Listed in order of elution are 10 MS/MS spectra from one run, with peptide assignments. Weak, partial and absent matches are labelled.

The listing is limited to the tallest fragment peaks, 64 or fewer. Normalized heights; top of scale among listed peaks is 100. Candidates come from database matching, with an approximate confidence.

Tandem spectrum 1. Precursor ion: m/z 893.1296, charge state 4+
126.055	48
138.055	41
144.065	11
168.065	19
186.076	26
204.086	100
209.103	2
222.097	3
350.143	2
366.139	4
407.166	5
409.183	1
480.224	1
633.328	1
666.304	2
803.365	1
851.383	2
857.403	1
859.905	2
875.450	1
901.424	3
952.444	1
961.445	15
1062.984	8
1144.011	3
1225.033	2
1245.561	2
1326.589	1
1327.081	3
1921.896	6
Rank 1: AHAEAWHLYNSTYR, glycosylated (about 1851 Da of glycan, composition uncertain) (high)
Measured neutral mass: 3568.489 Da
What each peak is:
ion	m/z
b_2 +AH	209.103
b_4 +AE	409.183
b_5 +A	480.224
b_6 +W	666.304
b_7 +H	803.365
HexNAc fragment	138.055
HexNAc fragment	144.065
HexNAc-2H2O	168.065
HexNAc-H2O	186.076
HexNAc	204.086
HexHexNAc	366.139
Y0++	859.905
Y1++	961.445
Y2++	1062.984
Y3++	1144.011
Y4++	1225.033
Y1	1921.896

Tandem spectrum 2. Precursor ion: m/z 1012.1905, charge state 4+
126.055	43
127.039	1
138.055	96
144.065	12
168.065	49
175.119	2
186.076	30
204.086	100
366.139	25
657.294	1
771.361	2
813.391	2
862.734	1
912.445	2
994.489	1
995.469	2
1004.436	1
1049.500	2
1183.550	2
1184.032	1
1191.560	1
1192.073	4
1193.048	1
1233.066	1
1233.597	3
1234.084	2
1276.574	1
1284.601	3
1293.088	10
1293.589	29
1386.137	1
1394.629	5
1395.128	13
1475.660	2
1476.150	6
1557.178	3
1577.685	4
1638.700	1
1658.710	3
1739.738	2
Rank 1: YIENHGVVHNMFYN(HexNAc5Hex4)TTSTVR (high)
Theoretical neutral mass: 4044.7304 Da; Intensity explained: 82%; Protein: Ectonucleotide pyrophosphatase/phosphodiesterase family member 7 (Enpp7, Q3TIW9); Residues: 84-103; Measured neutral mass: 4044.733 Da
What each peak is:
ion	m/z
y_1 +R	175.119
b_5	657.294
b_7 +GV	813.391
b_8 +V	912.445
b_9 +H	1049.500
b_17++	1004.436
b_11-H2O	1276.574
b_17-H2O++	995.469
HexNAc fragment	138.055
HexNAc fragment	144.065
HexNAc-2H2O	168.065
HexNAc-H2O	186.076
HexNAc	204.086
HexHexNAc	366.139
Y0++	1191.560
Y1++	1293.088
Y2++	1394.629
Y3++	1475.660
Y1++ M+1	1293.589
Y2++ M+1	1395.128

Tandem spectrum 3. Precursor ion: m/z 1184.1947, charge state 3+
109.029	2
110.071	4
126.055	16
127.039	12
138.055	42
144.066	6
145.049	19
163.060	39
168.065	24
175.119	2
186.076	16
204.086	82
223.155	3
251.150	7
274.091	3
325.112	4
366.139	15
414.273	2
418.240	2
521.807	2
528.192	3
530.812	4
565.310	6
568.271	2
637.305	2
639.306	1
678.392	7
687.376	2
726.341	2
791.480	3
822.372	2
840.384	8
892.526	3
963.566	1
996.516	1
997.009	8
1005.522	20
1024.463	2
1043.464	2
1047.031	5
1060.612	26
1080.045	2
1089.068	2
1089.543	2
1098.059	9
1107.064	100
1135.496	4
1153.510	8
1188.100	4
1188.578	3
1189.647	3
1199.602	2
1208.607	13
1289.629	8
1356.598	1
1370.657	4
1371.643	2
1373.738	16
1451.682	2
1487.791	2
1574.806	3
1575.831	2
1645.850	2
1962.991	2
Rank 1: HLN(HexNAc2Hex7)ASNPSEPATIIFTAAR (high)
Theoretical neutral mass: 3549.5616 Da; Intensity explained: 72%; Protein: Torsin-1A-interacting protein 2 (Tor1aip2, Q8BYU6); Residues: 316-334; Measured neutral mass: 3549.562 Da
What each peak is:
ion	m/z
y_1 +R	175.119
y_4 +TAA	418.240
y_5 +F	565.310
y_6 +I	678.392
y_7 +I	791.480
y_8 +T	892.526
y_9 +A	963.566
y_10 +P	1060.612
y_10++	530.812
y_11 +E	1189.647
y_13 +PS	1373.738
y_13++	687.376
y_14 +N	1487.791
y_15 +S	1574.806
y_16 +A	1645.850
b_2 +HL	251.150
b_6	637.305
y_10-H2O++	521.807
a_2	223.155
HexNAc fragment	138.055
HexNAc fragment	144.066
HexNAc-2H2O	168.065
HexNAc-H2O	186.076
HexNAc	204.086
HexHexNAc	366.139
Hex2HexNAc	528.192
Y0++	1005.522
Y1++	1107.064
Y2++	1208.607
Y3++	1289.629
Y4++	1370.657
Y5++	1451.682
immonium H	110.071

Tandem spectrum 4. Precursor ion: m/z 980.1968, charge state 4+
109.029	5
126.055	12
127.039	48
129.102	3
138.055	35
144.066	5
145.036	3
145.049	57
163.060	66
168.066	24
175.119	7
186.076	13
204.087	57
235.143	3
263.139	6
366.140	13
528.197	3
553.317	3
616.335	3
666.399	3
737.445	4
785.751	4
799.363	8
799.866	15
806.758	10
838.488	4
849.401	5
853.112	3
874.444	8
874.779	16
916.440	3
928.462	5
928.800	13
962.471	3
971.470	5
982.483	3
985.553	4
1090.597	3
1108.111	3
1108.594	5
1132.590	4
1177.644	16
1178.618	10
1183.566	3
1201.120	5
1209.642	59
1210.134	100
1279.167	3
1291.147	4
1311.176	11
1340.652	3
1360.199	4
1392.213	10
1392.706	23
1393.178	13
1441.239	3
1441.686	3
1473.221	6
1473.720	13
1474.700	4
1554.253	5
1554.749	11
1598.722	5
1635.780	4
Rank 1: APPRN(HexNAc2Hex8)YSVVVM(ox)FTALQLHR (high)
Theoretical neutral mass: 3916.7545 Da; Intensity explained: 59%; Protein: Dolichyl-diphosphooligosaccharide--protein glycosyltransferase subunit MAGT1 (Magt1, Q9CQY5); Residues: 67-85; Measured neutral mass: 3916.758 Da
What each peak is:
ion	m/z
y_1 +R	175.119
y_4 +QLH	553.317
y_5 +L	666.399
y_6 +A	737.445
y_7 +T	838.488
y_8 +F	985.553
y_9 +M(ox)	1132.590
y_10++ +V	616.335
HexNAc fragment	138.055
HexNAc fragment	144.066
HexNAc-2H2O	168.066
HexNAc-H2O	186.076
HexNAc	204.087
HexHexNAc	366.140
Hex2HexNAc	528.197
Y1+++	806.758
Y2+++	874.444
Y3+++	928.462
Y4+++	982.483
Y0++	1108.111
Y1++	1209.642
Y2++	1311.176
Y3++	1392.213
Y4++	1473.221
Y5++	1554.253
Y2+++ M+1	874.779
Y3+++ M+1	928.800
Y1++ M+1	1210.134
Y3++ M+1	1392.706
Y4++ M+1	1473.720
Y5++ M+1	1554.749

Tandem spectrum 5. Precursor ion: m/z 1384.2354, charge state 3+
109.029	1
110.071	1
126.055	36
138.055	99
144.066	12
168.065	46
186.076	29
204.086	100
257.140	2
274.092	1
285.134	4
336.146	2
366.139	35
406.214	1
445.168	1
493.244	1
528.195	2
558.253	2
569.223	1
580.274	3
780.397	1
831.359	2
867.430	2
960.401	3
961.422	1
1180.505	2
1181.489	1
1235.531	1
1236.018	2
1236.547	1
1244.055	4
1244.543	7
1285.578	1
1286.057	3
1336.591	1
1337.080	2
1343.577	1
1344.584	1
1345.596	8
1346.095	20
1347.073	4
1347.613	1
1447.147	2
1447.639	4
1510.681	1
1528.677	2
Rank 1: HFC(cam)LC(cam)LEGYYYN(HexNAc5Hex4)SSLSSC(cam)VK (high)
Theoretical neutral mass: 4149.6787 Da; Intensity explained: 85%; Protein: Mucin-13 (Muc13, P19467); Residues: 255-274; Measured neutral mass: 4149.684 Da
What each peak is:
ion	m/z
y_3 +C(cam)VK	406.214
y_4 +S	493.244
y_5 +S	580.274
y_7 +SL	780.397
y_8 +S	867.430
b_2 +HF	285.134
b_3 +C(cam)	445.168
b_4 +L	558.253
b_6 +C(cam)L	831.359
b_7 +E	960.401
b_9 +GY	1180.505
b_10 +Y	1343.577
y_13-NH3	1510.681
a_2	257.140
HexNAc fragment	138.055
HexNAc fragment	144.066
HexNAc-2H2O	168.065
HexNAc-H2O	186.076
HexNAc	204.086
HexHexNAc	366.139
Hex2HexNAc	528.195
Y0++	1244.055
Y1++	1345.596
Y2++	1447.147
immonium H	110.071
b_10 M+1	1344.584
Y1++ M+1	1346.095
Y2++ M+1	1447.639

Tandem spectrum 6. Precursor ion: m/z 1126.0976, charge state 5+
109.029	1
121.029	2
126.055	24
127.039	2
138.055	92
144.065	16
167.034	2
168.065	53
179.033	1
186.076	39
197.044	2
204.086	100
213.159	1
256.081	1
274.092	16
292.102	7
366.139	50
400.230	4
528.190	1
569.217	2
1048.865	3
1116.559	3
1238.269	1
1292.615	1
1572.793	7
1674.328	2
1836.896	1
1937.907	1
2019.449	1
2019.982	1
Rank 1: no peptide assigned
Measured neutral mass: 5625.452 Da

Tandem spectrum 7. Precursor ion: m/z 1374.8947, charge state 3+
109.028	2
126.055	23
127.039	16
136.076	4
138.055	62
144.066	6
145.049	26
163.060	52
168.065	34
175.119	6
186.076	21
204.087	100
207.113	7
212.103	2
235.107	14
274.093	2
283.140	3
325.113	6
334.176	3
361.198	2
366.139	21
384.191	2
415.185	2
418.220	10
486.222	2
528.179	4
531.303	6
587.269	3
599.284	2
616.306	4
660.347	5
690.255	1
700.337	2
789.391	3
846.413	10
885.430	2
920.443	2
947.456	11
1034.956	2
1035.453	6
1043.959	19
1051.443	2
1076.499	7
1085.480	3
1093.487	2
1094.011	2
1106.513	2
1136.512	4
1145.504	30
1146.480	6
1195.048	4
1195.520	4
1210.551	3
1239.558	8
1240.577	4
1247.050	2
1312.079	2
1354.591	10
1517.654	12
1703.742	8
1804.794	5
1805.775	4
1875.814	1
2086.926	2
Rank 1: AYVPNATWYDYETGEELGWR plus an N-glycan near 1703 Da; its composition is open (high)
Measured neutral mass: 4121.662 Da
What each peak is:
ion	m/z
y_1 +R	175.119
y_2 +W	361.198
y_3 +G	418.220
y_4 +L	531.303
y_5 +E	660.347
y_6 +E	789.391
y_7 +G	846.413
y_8 +T	947.456
y_9 +E	1076.499
y_10 +Y	1239.558
y_11 +D	1354.591
y_12 +Y	1517.654
y_13 +W	1703.742
y_14 +T	1804.794
y_15 +A	1875.814
y_17 +PN	2086.926
y_17++	1043.959
y_18++ +V	1093.487
b_2 +AY	235.107
b_3 +V	334.176
b_6 +PNA	616.306
y_17-H2O++	1034.956
y_17-NH3++	1035.453
b_6-NH3	599.284
b_7-NH3	700.337
b_8-H2O	885.430
a_2	207.113
HexNAc fragment	138.055
HexNAc fragment	144.066
HexNAc-2H2O	168.065
HexNAc-H2O	186.076
HexNAc	204.087
HexHexNAc	366.139
Y0++	1210.551
Y1++	1312.079
int(PN)	212.103
int(PNA)	283.140
int(PNAT)	384.191
immonium Y	136.076

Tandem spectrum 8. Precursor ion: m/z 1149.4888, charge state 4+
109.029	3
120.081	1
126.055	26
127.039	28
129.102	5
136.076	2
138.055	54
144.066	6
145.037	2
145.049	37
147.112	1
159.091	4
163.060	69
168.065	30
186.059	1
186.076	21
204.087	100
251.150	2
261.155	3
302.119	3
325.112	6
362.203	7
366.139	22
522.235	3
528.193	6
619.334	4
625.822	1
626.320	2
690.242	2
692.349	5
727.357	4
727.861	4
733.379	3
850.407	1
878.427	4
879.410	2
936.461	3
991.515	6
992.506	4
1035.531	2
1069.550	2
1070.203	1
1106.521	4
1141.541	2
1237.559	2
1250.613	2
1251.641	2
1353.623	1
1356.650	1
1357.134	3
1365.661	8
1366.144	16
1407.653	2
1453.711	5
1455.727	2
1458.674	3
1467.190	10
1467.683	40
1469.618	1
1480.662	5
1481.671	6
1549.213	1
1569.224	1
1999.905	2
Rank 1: MKFDGLWIDMNEPSSFVN(HexNAc2Hex9)GTVTNK (high)
Theoretical neutral mass: 4593.9171 Da; Intensity explained: 53%; Protein: Sucrase-isomaltase, intestinal (Sis, F8VQM5); Residues: 1377-1400; Measured neutral mass: 4593.926 Da
What each peak is:
ion	m/z
y_1 +K	147.112
y_2 +N	261.155
y_3 +T	362.203
y_6 +GTV	619.334
y_7 +N	733.379
y_12	1250.613
y_12++	625.822
b_4	522.235
b_6 +GL	692.349
b_7 +W	878.427
b_8 +I	991.515
b_9 +D	1106.521
b_10 +M	1237.559
b_12 +NE	1480.662
y_1-H2O	129.102
HexNAc fragment	138.055
HexNAc fragment	144.066
HexNAc-2H2O	168.065
HexNAc-H2O	186.076
HexNAc	204.087
HexHexNAc	366.139
Hex2HexNAc	528.193
Y0++	1365.661
Y1++	1467.190
immonium F	120.081
immonium W	159.091
y_12++ M+1	626.320
b_12 M+1	1481.671

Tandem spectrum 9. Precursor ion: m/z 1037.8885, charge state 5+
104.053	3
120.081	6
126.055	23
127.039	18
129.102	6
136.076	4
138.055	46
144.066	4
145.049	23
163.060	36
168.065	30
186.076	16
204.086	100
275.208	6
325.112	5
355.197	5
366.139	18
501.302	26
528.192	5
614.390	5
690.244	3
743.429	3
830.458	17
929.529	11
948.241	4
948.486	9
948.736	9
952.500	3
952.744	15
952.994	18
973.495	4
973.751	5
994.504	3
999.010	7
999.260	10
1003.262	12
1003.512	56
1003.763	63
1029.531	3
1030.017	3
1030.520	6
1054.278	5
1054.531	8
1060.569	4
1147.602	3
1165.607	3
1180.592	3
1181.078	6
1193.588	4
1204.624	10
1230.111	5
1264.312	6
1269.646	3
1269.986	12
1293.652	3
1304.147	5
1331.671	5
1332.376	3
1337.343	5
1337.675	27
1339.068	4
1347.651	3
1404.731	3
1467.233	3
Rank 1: KPLSQEFEAYVN(HexNAc2Hex6)ASGEHGIVVFSLGSMVSEIPEKK (high)
Theoretical neutral mass: 5184.3994 Da; Intensity explained: 64%; Measured neutral mass: 5184.406 Da
What each peak is:
ion	m/z
y_2 +KK	275.208
y_4 +PE	501.302
y_5 +I	614.390
y_6 +E	743.429
y_7 +S	830.458
y_8 +V	929.529
y_9 +M	1060.569
y_10 +S	1147.602
y_11 +G	1204.624
y_13 +SL	1404.731
y_22++	1165.607
b_9	1030.520
b_10 +Y	1193.588
y_1-H2O	129.102
b_24-NH3++	1293.652
HexNAc fragment	138.055
HexNAc fragment	144.066
HexNAc-2H2O	168.065
HexNAc-H2O	186.076
HexNAc	204.086
HexHexNAc	366.139
Hex2HexNAc	528.192
Y1++++	1003.262
Y0+++	1269.646
Y1+++	1337.343
int(PEK)	355.197
immonium M	104.053
immonium F	120.081
immonium Y	136.076
Y1++++ M+1	1003.512
Y1++++ M+2	1003.763
Y0+++ M+1	1269.986

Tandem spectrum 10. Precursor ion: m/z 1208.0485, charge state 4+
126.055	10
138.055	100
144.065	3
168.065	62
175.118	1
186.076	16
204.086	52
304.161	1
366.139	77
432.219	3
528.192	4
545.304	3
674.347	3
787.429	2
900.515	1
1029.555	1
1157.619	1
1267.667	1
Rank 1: not identified
Measured neutral mass: 4828.165 Da

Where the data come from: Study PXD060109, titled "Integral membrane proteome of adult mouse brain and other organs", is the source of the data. The sample comes from Mus musculus. Experimental condition: genotype: wild type; material: intestine; extract: integral membrane fraction (carbonate-extracted); time: adult. The protease here was trypsin.